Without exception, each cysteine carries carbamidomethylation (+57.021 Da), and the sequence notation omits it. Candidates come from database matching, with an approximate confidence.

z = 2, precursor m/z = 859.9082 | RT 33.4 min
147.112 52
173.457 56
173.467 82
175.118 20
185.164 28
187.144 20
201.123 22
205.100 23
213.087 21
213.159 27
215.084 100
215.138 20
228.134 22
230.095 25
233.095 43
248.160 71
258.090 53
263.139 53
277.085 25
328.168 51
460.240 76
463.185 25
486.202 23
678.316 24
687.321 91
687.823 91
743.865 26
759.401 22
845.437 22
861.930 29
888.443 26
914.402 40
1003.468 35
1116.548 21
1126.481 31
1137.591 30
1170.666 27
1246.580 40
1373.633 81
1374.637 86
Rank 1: MTLPCLDENGKPDTK
Confidence in the match: almost certain, 99%
Monoisotopic mass: 1717.8015 Da
Error: +0.2 ppm
Matched intensity: 65%
Ions assigned:
147.112 52 y1+
173.457 56 unassigned
173.467 82 unassigned
175.118 20 unassigned
185.164 28 unassigned
187.144 20 internal TL-CO
201.123 22 unassigned
205.100 23 a2+
213.087 21 internal PD
213.159 27 unassigned
215.084 100 b2-H2O+
215.138 20 internal TL
228.134 22 unassigned
230.095 25 internal PC-CO
233.095 43 b2+
248.160 71 y2+
258.090 53 internal PC
263.139 53 unassigned
277.085 25 unassigned
328.168 51 b3-H2O+
460.240 76 y4+
463.185 25 unassigned
486.202 23 internal PCLD
678.316 24 y12-H2O++
687.321 91 y12++
687.823 91 y12++ isotope
743.865 26 y13++
759.401 22 y7+
845.437 22 unassigned
861.930 29 unassigned
888.443 26 y8+
914.402 40 unassigned
1003.468 35 y9+
1116.548 21 y10+
1126.481 31 unassigned
1137.591 30 unassigned
1170.666 27 unassigned
1246.580 40 unassigned
1373.633 81 y12+
1374.637 86 y12+ isotope

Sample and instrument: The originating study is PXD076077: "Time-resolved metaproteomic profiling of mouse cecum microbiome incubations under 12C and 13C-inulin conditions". Proteins were proteolysed with trypsin. Acquired on Orbitrap Fusion with HCD.